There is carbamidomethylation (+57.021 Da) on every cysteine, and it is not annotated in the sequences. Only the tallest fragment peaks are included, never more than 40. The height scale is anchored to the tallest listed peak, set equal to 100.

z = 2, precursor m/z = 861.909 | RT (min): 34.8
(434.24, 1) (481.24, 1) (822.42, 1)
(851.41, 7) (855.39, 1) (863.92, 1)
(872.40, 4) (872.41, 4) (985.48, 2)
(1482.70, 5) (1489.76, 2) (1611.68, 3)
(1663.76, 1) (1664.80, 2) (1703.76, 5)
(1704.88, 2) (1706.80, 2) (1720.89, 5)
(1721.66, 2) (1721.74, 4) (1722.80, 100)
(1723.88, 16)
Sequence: KSAFCGSIPMYYNGK
Confidence in the match: 90%
Modified residues: only the fixed ones | Chemical formula: C77H115N19O22S2 | Monoisotopic mass: 1721.7905 Da | Matched intensity: 67% | Bonds covered: 4 of 14 | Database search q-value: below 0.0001 | Protein match: Nitrilase family protein (D1632_01385, A0A3M7LEY3) | Organism: Chryseobacterium nematophagum | Measured neutral mass: 1721.803 Da
Annotation:
ion	m/z
precursor	1722.80
b8	851.41
y7	872.40
y8	985.48
y4	481.24
b4	434.24

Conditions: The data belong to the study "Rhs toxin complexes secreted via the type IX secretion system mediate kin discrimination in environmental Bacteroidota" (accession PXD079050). Biological source: Chryseobacterium nematophagum. Experimental condition: material: culture supernatant (secreted proteins); time: overnight culture; extract: TCA precipitation. The proteins had been digested by trypsin. Spectra from timsTOF HT.